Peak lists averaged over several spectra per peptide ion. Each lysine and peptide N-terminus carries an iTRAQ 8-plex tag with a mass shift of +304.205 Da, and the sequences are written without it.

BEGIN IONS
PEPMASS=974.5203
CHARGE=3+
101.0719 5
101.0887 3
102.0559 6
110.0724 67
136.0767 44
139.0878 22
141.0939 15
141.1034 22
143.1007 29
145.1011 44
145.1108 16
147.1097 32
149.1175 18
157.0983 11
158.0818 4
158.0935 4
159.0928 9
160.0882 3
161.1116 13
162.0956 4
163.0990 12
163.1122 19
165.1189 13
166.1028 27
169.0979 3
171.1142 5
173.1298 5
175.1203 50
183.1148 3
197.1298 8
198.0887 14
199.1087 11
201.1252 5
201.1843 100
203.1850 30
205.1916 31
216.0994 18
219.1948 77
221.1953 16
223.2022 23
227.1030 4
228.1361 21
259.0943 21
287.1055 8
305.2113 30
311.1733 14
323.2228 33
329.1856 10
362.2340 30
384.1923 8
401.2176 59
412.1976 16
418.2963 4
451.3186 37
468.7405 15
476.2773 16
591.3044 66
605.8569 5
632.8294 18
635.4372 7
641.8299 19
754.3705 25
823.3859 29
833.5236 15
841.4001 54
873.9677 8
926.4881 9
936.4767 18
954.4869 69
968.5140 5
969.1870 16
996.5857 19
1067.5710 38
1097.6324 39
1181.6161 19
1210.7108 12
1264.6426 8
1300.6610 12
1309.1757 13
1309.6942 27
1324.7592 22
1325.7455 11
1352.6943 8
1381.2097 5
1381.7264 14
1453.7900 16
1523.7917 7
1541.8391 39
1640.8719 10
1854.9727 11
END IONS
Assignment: GNDYSILNTVSENLTYKPER
Confidence: very strong
Next best: none close
Modifications: only the fixed ones
Molecular formula: C114[13C]14H205N33[15N]2O42
Bond coverage: 18 of 19
Protein's organism: Escherichia coli
Assigned peaks: [(954.49, "b6+"), (591.30, "b3+"), (401.22, "y3+"), (841.40, "b5+"), (175.12, "y1+"), (136.08, "imm(Y)"), (1097.63, "y6+"), (1067.57, "b7+"), (362.23, "b1+"), (305.21, "whole tag"), (823.39, "b5-H2O+"), (1309.69, "b18++"), (754.37, "b4+"), (1324.76, "y8+"), (1181.62, "b8+"), (996.59, "y5+"), (936.48, "b6-H2O+"), (1453.79, "y9+"), (476.28, "b2+"), (833.52, "y4+"), (311.17, "int LNT-H2O"), (1381.73, "b10+"), (1210.71, "y7+"), (1325.75, "y8+ 13C"), (1854.97, "y13+"), (329.19, "int LNT"), (926.49, "a6+"), (384.19, "y3-NH3+"), (1264.64, "b9-H2O+"), (1523.79, "y10-NH3+"), (102.06, "imm(E)"), (605.86, "y7++"), (968.51, "precursor-H2O+++"), (158.09, "y1-NH3+")]

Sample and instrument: The sample was prepared from Escherichia coli. Precursor fragmentation: HCD.